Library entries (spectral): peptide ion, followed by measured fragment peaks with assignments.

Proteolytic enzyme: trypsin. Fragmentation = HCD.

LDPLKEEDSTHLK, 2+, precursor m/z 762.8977
[110.07,97] [H immonium]
[129.10,130] [y1-H2O+]
[136.07,55]
[146.52,44]
[147.11,76] [y1+]
[175.12,97]
[178.25,182]
[178.27,78]
[183.15,108]
[211.14,63]
[215.10,53]
[225.10,77]
[253.09,563]
[260.20,65] [y2+]
[326.17,83] [b3+]
[339.23,78] [internal PLK]
[363.14,65]
[364.13,57]
[381.15,474]
[405.17,75]
[461.74,48]
[463.23,87]
[466.24,66]
[494.24,143]
[543.77,78] [y9++]
[544.27,126]
[565.27,96]
[585.34,93] [y5+]
[624.31,55] [b11-H2O++]
[627.32,77]
[633.29,83] [b11++]
[639.82,55] [y11-H2O++]
[648.84,999] [y11++]
[652.30,80]
[690.34,64]
[706.35,69] [y12++]
[718.35,51]
[727.39,82]
[732.31,261]
[744.35,180]
[745.37,138]
[753.88,117] [precursor-H2O++]
[759.40,195]
[812.35,69]
[829.39,95] [y7+]
[872.49,129]
[910.18,52]
[940.43,143] [y8-H2O+]
[940.79,58]
[958.44,234] [y8+]
[959.50,227]
[1030.55,479]
[1032.54,108]
[1075.45,58]
[1086.52,207] [y9+]
[1143.63,373]
[1271.68,245]
[1452.65,59]
Chance of being right: 99%

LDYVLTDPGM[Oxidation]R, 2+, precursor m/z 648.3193
[110.07,73]
[115.09,47]
[115.44,47]
[120.08,184]
[128.16,51]
[129.10,644]
[130.06,60]
[130.09,85]
[136.08,571] [Y immonium]
[147.11,205]
[159.09,200]
[175.12,137] [y1+]
[178.25,122]
[185.13,82]
[185.16,69]
[197.13,62]
[201.12,173] [a2+]
[213.16,99]
[216.10,66]
[229.12,172] [b2+]
[235.14,140]
[244.16,275]
[246.18,146]
[261.15,171]
[263.14,127]
[276.13,65]
[288.10,219]
[292.13,84]
[378.16,113] [internal DYV]
[392.18,490] [b3+]
[401.19,109]
[402.19,273]
[403.19,116]
[412.23,560] [y4-CH4SO+]
[445.25,90]
[463.25,133] [a4+]
[476.23,999] [y4+]
[491.25,171] [b4+]
[534.33,191]
[591.25,101] [y5+]
[628.30,142] [y6-CH4SO+]
[674.38,100]
[692.30,345] [y6+]
[741.39,238] [y7-CH4SO+]
[801.40,93]
[805.39,675] [y7+]
[823.38,189]
[824.40,111]
[904.45,100] [y8+]
[918.46,102]
[939.56,628]
Chance of being right: 98%

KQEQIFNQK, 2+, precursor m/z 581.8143
[84.08,290] [K-NH3 immonium]
[86.10,142] [L/I immonium]
[129.10,999] [y1-H2O+]
[137.31,122]
[147.11,389] [y1+]
[167.06,136]
[170.96,144]
[173.19,124]
[178.25,280]
[178.26,158]
[199.18,122]
[212.91,118]
[230.71,122]
[239.15,282] [b2-H2O+]
[240.13,323] [b2-NH3+]
[257.16,356] [b2+]
[258.15,342] [y2-NH3+]
[260.20,306]
[275.17,163] [y2+]
[295.13,191]
[323.12,756]
[369.14,184]
[372.19,168] [y3-NH3+]
[389.21,538] [y3+]
[436.21,167]
[477.01,176]
[497.24,208] [b4-NH3+]
[508.76,294] [b8++]
[536.29,612] [y4+]
[563.26,194]
[564.31,243]
[564.79,218]
[572.80,154]
[573.31,773] [precursor-NH3++]
[610.33,215]
[627.35,316] [b5+]
[649.36,203] [y5+]
[774.42,303] [b6+]
[888.46,379] [b7+]
[889.45,176] [y7-NH3+]
[906.47,925] [y7+]
[1016.51,248] [b8+]
[1017.51,525] [y8-NH3+]
[1034.53,701] [y8+]
Chance of being right: 99%

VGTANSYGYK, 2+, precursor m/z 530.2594
[86.10,207]
[107.95,98]
[109.79,106]
[116.35,102]
[125.66,102]
[127.96,99]
[129.10,483] [a2+]
[136.08,144] [Y immonium]
[141.10,124]
[143.08,172]
[145.10,142]
[147.11,524] [y1+]
[157.10,368] [b2+]
[173.13,140]
[175.12,285]
[178.26,303]
[197.13,177]
[199.07,170]
[200.10,229]
[212.10,119]
[215.14,251]
[216.10,350]
[225.10,106]
[226.12,128]
[232.14,708]
[242.15,188]
[246.18,132]
[260.20,183]
[266.15,331]
[271.14,701]
[276.67,105]
[284.16,219]
[291.65,202]
[300.12,114]
[331.23,304]
[347.17,384]
[356.23,174]
[358.79,107]
[367.20,173] [y3+]
[384.23,202]
[407.60,152]
[412.23,141]
[428.06,121]
[443.21,236] [y8-H2O++]
[454.21,146]
[465.64,173]
[471.72,436] [y9-H2O++]
[490.24,226]
[495.30,169]
[511.32,999]
[521.25,212] [precursor-H2O++]
[521.79,279]
[603.32,218]
[610.28,123]
[617.29,250] [y5+]
[664.81,131]
[673.33,204]
[731.34,582] [y6+]
[802.37,341] [y7+]
[842.40,115]
[844.47,203]
[903.41,264] [y8+]
[942.42,233] [y9-H2O+]
[960.44,722] [y9+]
Chance of being right: 99%

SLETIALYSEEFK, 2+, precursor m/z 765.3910
[101.07,103]
[103.84,80]
[108.17,93]
[120.08,282] [F immonium]
[129.10,119] [y1-H2O+]
[136.08,176] [Y immonium]
[140.77,141]
[147.11,249] [y1+]
[171.61,115]
[173.13,893] [a2+]
[178.25,271]
[178.26,257]
[185.13,251] [internal IA]
[187.14,152]
[201.12,806] [b2+]
[213.09,252]
[224.79,135]
[229.09,154]
[233.16,405]
[233.91,132]
[261.16,150]
[294.18,193] [y2+]
[298.21,186] [internal IAL]
[300.13,189]
[330.17,297] [b3+]
[375.21,135]
[395.19,213]
[413.20,463] [b4-H2O+]
[431.22,274] [b4+]
[485.31,185]
[533.76,156]
[560.28,185]
[639.30,195] [y5+]
[663.36,604]
[719.90,264]
[720.41,179]
[776.44,313]
[802.36,494] [y6+]
[811.96,973]
[868.50,454]
[885.47,170]
[904.02,189]
[915.45,481] [y7+]
[972.51,270]
[973.49,201]
[986.48,897] [y8+]
[1066.50,183]
[1099.56,340] [y9+]
[1200.62,348] [y10+]
[1325.70,999]
[1329.63,194] [y11+]
[1439.81,152]
Chance of being right: 99%